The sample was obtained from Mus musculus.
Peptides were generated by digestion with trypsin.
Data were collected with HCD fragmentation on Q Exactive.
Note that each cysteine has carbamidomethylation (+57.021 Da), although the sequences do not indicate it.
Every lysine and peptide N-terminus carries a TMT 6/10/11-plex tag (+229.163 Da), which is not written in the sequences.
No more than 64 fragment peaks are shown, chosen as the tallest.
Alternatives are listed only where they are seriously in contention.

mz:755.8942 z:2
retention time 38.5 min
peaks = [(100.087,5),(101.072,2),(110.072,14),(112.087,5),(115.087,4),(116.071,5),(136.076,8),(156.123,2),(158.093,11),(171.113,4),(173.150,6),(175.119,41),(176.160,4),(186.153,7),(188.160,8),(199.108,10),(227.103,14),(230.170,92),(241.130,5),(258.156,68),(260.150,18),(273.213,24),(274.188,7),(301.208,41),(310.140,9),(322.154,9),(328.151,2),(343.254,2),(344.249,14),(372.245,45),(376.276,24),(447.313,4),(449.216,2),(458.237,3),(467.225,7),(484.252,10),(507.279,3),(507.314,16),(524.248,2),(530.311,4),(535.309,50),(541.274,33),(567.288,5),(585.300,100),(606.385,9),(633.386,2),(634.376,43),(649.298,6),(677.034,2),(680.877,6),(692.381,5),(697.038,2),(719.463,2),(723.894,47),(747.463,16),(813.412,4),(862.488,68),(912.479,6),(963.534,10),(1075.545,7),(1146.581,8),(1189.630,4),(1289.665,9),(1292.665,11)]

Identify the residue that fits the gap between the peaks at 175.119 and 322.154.
Observed difference: 147.035. Matching residue: methionine (M) with oxidation. Residue mass: 147.035.

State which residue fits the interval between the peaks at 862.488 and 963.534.
Observed difference: 101.046. Matching residue: threonine (T). Residue mass: 101.048.

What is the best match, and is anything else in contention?
AAYVLDTPEM[Oxidation]R
Confidence: 0.99

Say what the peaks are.
175.119 y1
322.154 y2
649.298 y5
301.208 b1
372.245 b2
535.309 b3
634.376 b4
747.463 b5
862.488 b6
963.534 b7
1189.630 b9
158.093 y1-NH3
258.156 y2-CH4SO
484.252 y4-CH4SO
585.300 y5-CH4SO
813.412 y7-CH4SO
912.479 y8-CH4SO
1075.545 y9-CH4SO
1146.581 y10-CH4SO
273.213 a1
344.249 a2
507.314 a3
606.385 a4
719.463 a5
723.894 prec-CH4SO 2+
310.140 int TPE-H2O
328.151 int TPE
112.087 immonium R-NH3
136.076 immonium Y
230.170 intact tag